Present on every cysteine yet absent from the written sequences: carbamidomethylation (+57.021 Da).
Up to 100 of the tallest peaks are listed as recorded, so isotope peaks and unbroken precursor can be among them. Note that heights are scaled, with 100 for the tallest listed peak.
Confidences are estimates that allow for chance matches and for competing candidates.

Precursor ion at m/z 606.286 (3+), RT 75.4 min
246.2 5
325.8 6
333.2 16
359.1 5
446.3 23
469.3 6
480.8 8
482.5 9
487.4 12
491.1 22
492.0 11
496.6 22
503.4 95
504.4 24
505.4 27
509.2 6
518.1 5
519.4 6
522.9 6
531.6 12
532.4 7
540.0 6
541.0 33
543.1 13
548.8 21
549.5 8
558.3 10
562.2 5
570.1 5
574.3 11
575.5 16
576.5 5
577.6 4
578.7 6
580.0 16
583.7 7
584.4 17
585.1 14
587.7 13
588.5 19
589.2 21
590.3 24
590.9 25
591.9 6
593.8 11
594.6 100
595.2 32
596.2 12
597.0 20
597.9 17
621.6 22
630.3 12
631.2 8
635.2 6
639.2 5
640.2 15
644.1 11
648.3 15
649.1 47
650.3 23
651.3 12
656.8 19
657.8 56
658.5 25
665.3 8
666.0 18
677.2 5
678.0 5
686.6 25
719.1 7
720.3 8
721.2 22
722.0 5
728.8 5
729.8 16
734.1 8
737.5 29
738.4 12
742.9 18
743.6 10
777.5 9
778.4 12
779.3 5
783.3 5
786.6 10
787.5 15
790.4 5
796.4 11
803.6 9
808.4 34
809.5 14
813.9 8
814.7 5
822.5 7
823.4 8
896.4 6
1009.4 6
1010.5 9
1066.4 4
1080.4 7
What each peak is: nothing assigned
Match: no confident match
Measured neutral mass: 1815.836 Da

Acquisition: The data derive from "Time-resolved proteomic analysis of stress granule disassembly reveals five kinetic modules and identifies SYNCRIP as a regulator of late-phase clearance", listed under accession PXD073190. Sample species: Homo sapiens. Sample conditions: strain: HEK293T; material: stress granule cores (cells); genotype: Halo-FLAG-G3BP1 expression; treatment: sodium arsenite stress then recovery, VL1 UV crosslinking; dose: 300 µM arsenite, 30 min; extract: anti-FLAG immunoprecipitation of G3BP1-proximal proteins. The digesting enzyme was trypsin. Spectra were recorded on LTQ Orbitrap using CID fragmentation. MS2 resolution: low (0.5 m/z tolerance).